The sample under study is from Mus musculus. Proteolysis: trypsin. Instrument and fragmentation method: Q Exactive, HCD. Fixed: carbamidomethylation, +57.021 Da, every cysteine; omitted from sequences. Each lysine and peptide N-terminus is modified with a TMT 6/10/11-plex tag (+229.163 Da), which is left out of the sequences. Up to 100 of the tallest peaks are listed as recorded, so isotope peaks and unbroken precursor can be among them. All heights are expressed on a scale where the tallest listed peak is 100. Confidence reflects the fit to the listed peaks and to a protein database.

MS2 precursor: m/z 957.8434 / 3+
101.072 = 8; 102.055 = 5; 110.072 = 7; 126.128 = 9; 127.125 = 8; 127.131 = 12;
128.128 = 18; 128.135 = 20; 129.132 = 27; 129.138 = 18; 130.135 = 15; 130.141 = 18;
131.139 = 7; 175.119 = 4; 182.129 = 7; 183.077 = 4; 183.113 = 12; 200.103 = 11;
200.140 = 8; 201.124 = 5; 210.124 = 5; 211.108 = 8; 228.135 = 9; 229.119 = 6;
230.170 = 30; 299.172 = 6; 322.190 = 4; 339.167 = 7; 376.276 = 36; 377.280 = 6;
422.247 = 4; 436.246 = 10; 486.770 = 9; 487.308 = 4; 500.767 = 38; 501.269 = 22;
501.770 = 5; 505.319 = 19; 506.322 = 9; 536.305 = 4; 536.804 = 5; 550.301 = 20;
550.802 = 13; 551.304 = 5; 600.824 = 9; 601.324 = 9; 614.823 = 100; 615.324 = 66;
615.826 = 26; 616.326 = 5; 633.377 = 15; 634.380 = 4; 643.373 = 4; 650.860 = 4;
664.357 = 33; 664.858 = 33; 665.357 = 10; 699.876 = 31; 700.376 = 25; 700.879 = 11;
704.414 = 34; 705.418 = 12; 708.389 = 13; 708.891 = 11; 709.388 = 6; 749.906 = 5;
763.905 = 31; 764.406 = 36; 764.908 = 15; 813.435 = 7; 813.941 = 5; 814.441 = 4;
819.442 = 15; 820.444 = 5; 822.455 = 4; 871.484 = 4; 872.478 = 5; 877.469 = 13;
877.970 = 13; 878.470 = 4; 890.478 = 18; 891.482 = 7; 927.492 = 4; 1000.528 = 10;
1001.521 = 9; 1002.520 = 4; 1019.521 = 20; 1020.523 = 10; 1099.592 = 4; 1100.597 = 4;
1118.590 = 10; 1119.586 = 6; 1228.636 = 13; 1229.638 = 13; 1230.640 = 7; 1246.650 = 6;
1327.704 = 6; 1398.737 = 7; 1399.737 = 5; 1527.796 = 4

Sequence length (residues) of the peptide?
Number of residues: 21.

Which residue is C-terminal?
Residue: lysine (K).

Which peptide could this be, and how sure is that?
RQEVEEVEVAQVQVEADAQEK
Confidence: firm, 99%
Alternatives: none

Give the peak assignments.
101.072 = imm Q, 102.055 = imm E, 126.128 = reporter, 127.125 = reporter, 127.131 = reporter, 128.128 = reporter, 128.135 = reporter, 129.132 = reporter, 129.138 = reporter, 130.135 = reporter, 130.141 = reporter, 131.139 = reporter, 200.103 = internal AQ, 200.140 = internal QV-CO, 201.124 = internal EV-CO, 211.108 = internal EV-H2O, 228.135 = internal QV, 229.119 = internal EV, 230.170 = whole tag, 299.172 = internal VAQ, 322.190 = b3++, 376.276 = y1, 377.280 = y1 iso1, 436.246 = b5++, 487.308 = y2-H2O, 500.767 = b6++, 501.269 = b6++ iso1, 501.770 = b6++ iso2, 505.319 = y2, 506.322 = y2 iso1, 550.301 = b7++, 550.802 = b7++ iso1, 551.304 = b7++ iso2, 614.823 = b8++, 615.324 = b8++ iso1, 615.826 = b8++ iso2, 616.326 = b8++ iso3, 633.377 = y3, 634.380 = y3 iso1, 643.373 = b3, 664.357 = b9++, 664.858 = b9++ iso1, 665.357 = b9++ iso2, 699.876 = b10++, 700.376 = b10++ iso1, 700.879 = b10++ iso2, 704.414 = y4, 705.418 = y4 iso1, 763.905 = b11++, 764.406 = b11++ iso1, 764.908 = b11++ iso2, 813.435 = b12++, 813.941 = b12++ iso1, 814.441 = b12++ iso2, 819.442 = y5, 820.444 = y5 iso1, 871.484 = b5, 877.469 = b13++, 877.970 = b13++ iso1, 878.470 = b13++ iso2, 890.478 = y6, 891.482 = y6 iso1, 927.492 = y15-H2O++, 1000.528 = b6, 1019.521 = y7, 1020.523 = y7 iso1, 1099.592 = b7, 1100.597 = b7 iso1, 1118.590 = y8, 1119.586 = y8 iso1, 1228.636 = b8, 1229.638 = b8 iso1, 1230.640 = b8 iso2, 1246.650 = y9, 1327.704 = b9, 1398.737 = b10, 1399.737 = b10 iso1, 1527.796 = y12-NH3

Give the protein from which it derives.
Potassium channel tetramerisation domain containing 17 (Kctd17, E0CYQ0), residues 215 to 235.